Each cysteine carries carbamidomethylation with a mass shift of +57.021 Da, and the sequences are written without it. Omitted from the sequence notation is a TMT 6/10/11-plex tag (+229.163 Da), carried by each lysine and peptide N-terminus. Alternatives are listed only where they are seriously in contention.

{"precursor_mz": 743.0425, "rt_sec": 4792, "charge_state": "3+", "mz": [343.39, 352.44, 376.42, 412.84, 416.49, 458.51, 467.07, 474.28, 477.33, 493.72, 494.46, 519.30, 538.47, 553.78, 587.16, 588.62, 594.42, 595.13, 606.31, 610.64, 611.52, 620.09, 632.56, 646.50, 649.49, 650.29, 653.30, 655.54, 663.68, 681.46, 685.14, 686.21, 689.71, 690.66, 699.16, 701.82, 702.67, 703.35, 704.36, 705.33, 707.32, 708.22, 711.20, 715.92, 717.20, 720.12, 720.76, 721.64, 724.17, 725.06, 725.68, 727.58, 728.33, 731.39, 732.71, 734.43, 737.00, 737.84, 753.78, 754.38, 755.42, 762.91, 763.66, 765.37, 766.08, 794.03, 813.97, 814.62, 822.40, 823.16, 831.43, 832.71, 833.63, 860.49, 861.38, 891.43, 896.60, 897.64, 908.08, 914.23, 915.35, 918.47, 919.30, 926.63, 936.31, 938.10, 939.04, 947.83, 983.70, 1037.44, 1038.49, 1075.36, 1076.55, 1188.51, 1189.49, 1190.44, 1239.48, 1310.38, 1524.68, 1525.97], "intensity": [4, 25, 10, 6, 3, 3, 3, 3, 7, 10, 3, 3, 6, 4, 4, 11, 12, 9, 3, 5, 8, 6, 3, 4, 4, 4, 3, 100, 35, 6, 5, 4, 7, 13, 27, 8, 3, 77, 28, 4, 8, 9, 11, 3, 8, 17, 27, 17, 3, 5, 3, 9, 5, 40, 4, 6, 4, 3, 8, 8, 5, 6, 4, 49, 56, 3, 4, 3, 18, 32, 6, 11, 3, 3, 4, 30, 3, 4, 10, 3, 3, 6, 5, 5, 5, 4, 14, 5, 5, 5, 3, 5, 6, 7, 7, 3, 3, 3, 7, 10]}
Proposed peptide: DLDTDFTSNASQPETK
Certainty: 99%
Close rivals: none found
Modified residues: only the fixed ones | Elemental formula: C89[13C]8H153N21[15N]2O36 | Precursor mass error: -0.0 ppm | Share of listed intensity explained: 32% | Bond coverage: 9 of 15 | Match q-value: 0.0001 | Source protein: Carboxypeptidase D (Cpd, O89001) | Precursor neutral mass: 2226.106 Da | Residues whose order the peaks leave open: D1-D5, S8-A10
Ion assignments:
mz,ion
352.44,y4++
376.42,y1+
477.33,y2+
606.31,y3+
655.54,b10++
699.16,b11++
703.35,y4+
704.36,y4+ iso1
711.20,y11-H2O++ or y11-NH3++
720.12,y11++
831.43,y5+
936.31,b6+
1037.44,b7+
1038.49,b7+ iso1
1524.68,b12+

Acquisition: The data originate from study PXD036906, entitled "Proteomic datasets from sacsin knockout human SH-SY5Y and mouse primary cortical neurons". Sample organism: Mus musculus. The peptides come from proteins digested with trypsin. For these spectra the fragmentation method was CID. MS2 resolution: low (0.5 m/z tolerance).